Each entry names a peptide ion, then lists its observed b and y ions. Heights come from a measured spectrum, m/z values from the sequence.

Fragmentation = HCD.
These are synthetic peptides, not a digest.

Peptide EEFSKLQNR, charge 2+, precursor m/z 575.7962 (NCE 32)
175.119 = 12.8 y1, 259.092 = 51.3 b2, 289.162 = 14.8 y2, 329.703 = 17.6 y5++, 373.219 = 25.9 y6++, 406.161 = 7.8 b3
417.220 = 49.0 y3, 446.754 = 67.2 y7++, 493.193 = 2.7 b4, 511.275 = 17.3 y8++, 530.305 = 100.0 y4, 621.288 = 2.0 b5
658.399 = 44.0 y5, 734.372 = 4.7 b6, 745.432 = 77.5 y6, 862.430 = 1.2 b7, 892.500 = 47.7 y7, 976.473 = 1.5 b8
1021.543 = 1.7 y8

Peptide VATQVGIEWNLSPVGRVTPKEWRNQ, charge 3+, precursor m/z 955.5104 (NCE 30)
147.076 = 1.8 y1, 171.113 = 13.9 b2, 272.160 = 6.3 b3, 302.154 = 0.8 y4++, 400.219 = 20.6 b4, 417.220 = 0.7 y3
479.249 = 1.4 y7++, 499.287 = 11.5 b5, 529.773 = 0.6 y8++, 556.309 = 3.7 b6, 603.300 = 9.9 y4, 657.357 = 0.7 y10++
669.393 = 2.0 b7, 685.868 = 3.9 y11++, 732.342 = 0.9 y5, 735.402 = 0.7 y12++, 783.929 = 11.7 y13++, 798.436 = 1.2 b8
827.445 = 14.2 y14++, 860.437 = 0.8 y6, 883.987 = 6.5 y15++, 941.008 = 16.3 y16++, 957.490 = 4.2 y7, 1034.048 = 30.8 y17++
1058.538 = 1.6 y8, 1098.558 = 43.4 b10, 1098.569 = 43.4 y18++, 1155.111 = 12.5 y19++, 1157.606 = 1.0 y9, 1183.622 = 100.0 y20++
1211.642 = 1.6 b11, 1224.655 = 4.3 b22++, 1233.156 = 34.8 y21++, 1297.185 = 5.9 y22++, 1298.674 = 1.4 b12, 1347.709 = 5.5 y23++
1383.228 = 1.2 y24++

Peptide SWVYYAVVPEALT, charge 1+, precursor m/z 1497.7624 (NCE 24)
274.119 = 0.8 b2, 373.187 = 4.1 b3, 530.282 = 48.0 y5, 536.250 = 6.7 b4, 629.350 = 22.6 y6, 699.314 = 10.5 b5
728.419 = 5.4 y7, 770.351 = 33.4 b6, 799.456 = 3.6 y8, 869.419 = 97.8 b7, 962.519 = 3.0 y9, 968.488 = 100.0 b8
1065.540 = 1.8 b9, 1125.583 = 1.4 y10, 1194.583 = 2.1 b10, 1265.620 = 8.5 b11, 1378.704 = 8.0 b12

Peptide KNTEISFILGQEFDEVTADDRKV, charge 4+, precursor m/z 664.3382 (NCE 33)
118.086 = 10.6 y1, 201.645 = 1.6 y3++, 243.145 = 3.1 b2, 246.181 = 5.7 y2, 337.179 = 2.2 b6++, 344.193 = 2.1 b3
352.190 = 1.0 y6++, 402.282 = 18.7 y3, 402.714 = 5.1 y7++, 410.714 = 3.0 b7++, 432.214 = 1.5 y11+++, 452.248 = 2.3 y8++
467.256 = 4.9 b8++, 473.235 = 7.0 b4, 516.770 = 4.3 y9++, 517.309 = 20.9 y4, 574.283 = 8.7 y10++, 574.616 = 2.0 y15+++
586.320 = 14.6 b5, 632.336 = 13.7 y5, 647.817 = 25.3 y11++, 673.352 = 19.7 b6, 703.373 = 22.1 y6, 712.339 = 24.7 y12++
776.368 = 11.7 y13++, 804.421 = 48.5 y7, 804.879 = 100.0 y14++, 820.420 = 78.7 b7, 861.421 = 47.7 y15++, 903.489 = 17.3 y8
917.963 = 5.6 y16++, 933.504 = 43.8 b8, 1032.532 = 11.1 y9, 1046.588 = 1.7 b9, 1147.559 = 13.3 y10, 1294.627 = 7.8 y11
1423.670 = 2.3 y12

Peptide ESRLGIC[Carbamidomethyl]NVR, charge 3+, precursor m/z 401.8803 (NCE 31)
175.119 = 21.8 y1, 274.187 = 14.2 y2, 274.634 = 5.6 y4++, 331.176 = 0.6 y5++, 373.183 = 2.9 b3, 388.230 = 42.6 y3
416.229 = 0.5 y7++, 486.267 = 1.8 b4, 494.279 = 4.8 y8++, 537.795 = 16.7 y9++, 543.289 = 24.8 b5, 548.261 = 100.0 y4
656.373 = 6.5 b6, 661.345 = 3.7 y5, 718.366 = 3.1 y6, 831.451 = 1.5 y7

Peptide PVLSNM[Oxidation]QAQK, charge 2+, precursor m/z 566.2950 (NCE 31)
147.113 = 12.6 y1, 197.128 = 100.0 b2, 275.171 = 5.5 y2, 310.213 = 22.0 b3, 346.208 = 8.1 y3, 368.176 = 0.8 y6++
397.245 = 4.4 b4, 411.692 = 1.5 y7++, 468.234 = 7.9 y8++, 474.267 = 4.5 y4, 511.287 = 1.0 b5, 517.769 = 3.4 y9++
621.302 = 4.9 y5, 735.345 = 12.3 y6, 786.381 = 3.2 b7, 822.377 = 53.9 y7, 857.419 = 3.2 b8, 935.461 = 89.7 y8
985.477 = 2.1 b9, 1034.530 = 15.2 y9

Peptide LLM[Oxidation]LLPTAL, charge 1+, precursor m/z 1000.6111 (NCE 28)
203.139 = 0.9 y2, 227.175 = 2.8 b2, 304.187 = 1.8 y3, 374.211 = 70.7 b3, 401.239 = 46.6 y4, 487.295 = 100.0 b4
514.324 = 8.3 y5, 600.379 = 43.2 b5, 627.408 = 1.1 y6, 697.432 = 2.2 b6, 774.443 = 0.6 y7, 798.479 = 1.7 b7
869.516 = 6.6 b8

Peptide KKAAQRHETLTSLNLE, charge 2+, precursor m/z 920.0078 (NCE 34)
148.060 = 6.2 y1, 257.197 = 11.0 b2, 261.145 = 15.9 y2, 328.234 = 7.2 b3, 375.187 = 4.8 y3, 399.271 = 3.4 b4
475.270 = 6.3 b8++, 525.794 = 14.3 b9++, 527.330 = 2.5 b5, 575.304 = 1.4 y5, 582.336 = 30.8 b10++, 632.860 = 31.8 b11++
676.376 = 44.6 b12++, 683.431 = 11.4 b6, 732.918 = 41.7 b13++, 789.939 = 100.0 b14++, 791.913 = 2.5 y14++, 820.490 = 11.3 b7
846.481 = 31.9 b15++, 855.960 = 2.1 y15++, 949.533 = 14.4 b8, 1050.580 = 6.5 b9, 1163.664 = 12.2 b10, 1264.712 = 2.6 b11
1312.686 = 2.3 y11, 1351.744 = 2.5 b12, 1511.781 = 2.0 y13

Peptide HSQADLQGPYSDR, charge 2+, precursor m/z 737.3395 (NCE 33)
175.119 = 58.8 y1, 225.098 = 100.0 b2, 290.146 = 8.1 y2, 353.157 = 20.3 b3, 377.178 = 9.6 y3, 424.194 = 15.1 b4
539.221 = 24.6 b5, 637.294 = 16.1 y5, 652.305 = 18.9 b6, 694.315 = 65.4 y6, 780.363 = 18.5 b7, 822.374 = 29.7 y7
837.385 = 11.6 b8, 935.458 = 67.6 y8, 1050.485 = 31.5 y9, 1121.522 = 50.7 y10, 1249.581 = 60.9 y11, 1299.560 = 7.9 b12
1336.613 = 83.5 y12